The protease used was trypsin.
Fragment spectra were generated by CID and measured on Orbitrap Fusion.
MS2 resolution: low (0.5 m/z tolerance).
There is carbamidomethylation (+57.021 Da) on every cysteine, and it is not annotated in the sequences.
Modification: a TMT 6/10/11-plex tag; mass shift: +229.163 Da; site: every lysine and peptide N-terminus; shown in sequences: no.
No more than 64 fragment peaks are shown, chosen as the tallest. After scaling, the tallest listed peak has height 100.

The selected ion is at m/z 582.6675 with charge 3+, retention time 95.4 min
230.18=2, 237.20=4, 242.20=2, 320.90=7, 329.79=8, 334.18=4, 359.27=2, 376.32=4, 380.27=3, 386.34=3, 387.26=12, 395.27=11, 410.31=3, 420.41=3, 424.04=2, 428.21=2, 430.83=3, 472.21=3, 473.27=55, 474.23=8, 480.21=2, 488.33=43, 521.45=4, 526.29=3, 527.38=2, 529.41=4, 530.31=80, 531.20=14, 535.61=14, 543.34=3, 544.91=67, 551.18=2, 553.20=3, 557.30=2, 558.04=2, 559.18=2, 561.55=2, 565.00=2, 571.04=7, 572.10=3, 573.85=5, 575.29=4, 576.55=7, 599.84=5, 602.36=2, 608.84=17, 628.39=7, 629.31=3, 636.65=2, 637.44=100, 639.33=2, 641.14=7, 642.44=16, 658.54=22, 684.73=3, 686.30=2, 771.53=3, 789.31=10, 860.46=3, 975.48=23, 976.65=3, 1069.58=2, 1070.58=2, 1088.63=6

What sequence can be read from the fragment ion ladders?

The neutral mass calculated from the precursor m/z 582.6675 and charge 3+ is 1744.981 Da.

y series, C-terminal end first, starting from the mass of water plus a proton (19.018):
y1 376.32: +357.30 = K(+229.16)
y2 473.27: +96.95 = P
y3 530.31: +57.04 = G
y4 658.54: +128.23 = Q
From: last y ion; to: whole peptide (MH+); difference: 1087.45 = a gap that this step does not resolve

b series (read from the N-terminus; start 1.007, a proton):
b2 472.21: +471.20 = a gap that fits E + L/I, or N + Q, after taking off the terminal +229.16 (order open)
b3 543.34: +71.13 = A
b4 642.44: +99.10 = V
b5 789.31: +146.87 = perhaps F, or M(+15.99)
b6 860.46: +71.15 = A
b7 975.48: +115.02 = D
b8 1088.63: +113.15 = L/I

Result: (471.20 Da)AV(146.87 Da)ADLQGPK, incomplete where a mass is shown. Mass does not tell L from I, so L stands for either.

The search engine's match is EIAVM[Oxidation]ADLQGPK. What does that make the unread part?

471.20 Da is [TMT6plex]-EI, whose residues add up to 471.290.
146.87 Da is M[Oxidation], whose residues add up to 147.035.
The whole peptide comes to 1744.980 Da, against 1744.981 measured.

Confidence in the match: high
Peak identities: {"y4^2+": 329.79, "y1": 376.32, "b5^2+": 395.27, "b6^2+": 430.83, "b2": 472.21, "y2": 473.27, "y2 M+1": 474.23, "b7^2+": 488.33, "y3": 530.31, "y3 M+1": 531.20, "b3": 543.34, "b8^2+": 544.91, "b9^2+": 608.84, "b10^2+": 637.44, "b4": 642.44, "y4": 658.54, "b5": 789.31, "b6": 860.46, "b7": 975.48, "b7 M+1": 976.65, "b8": 1088.63}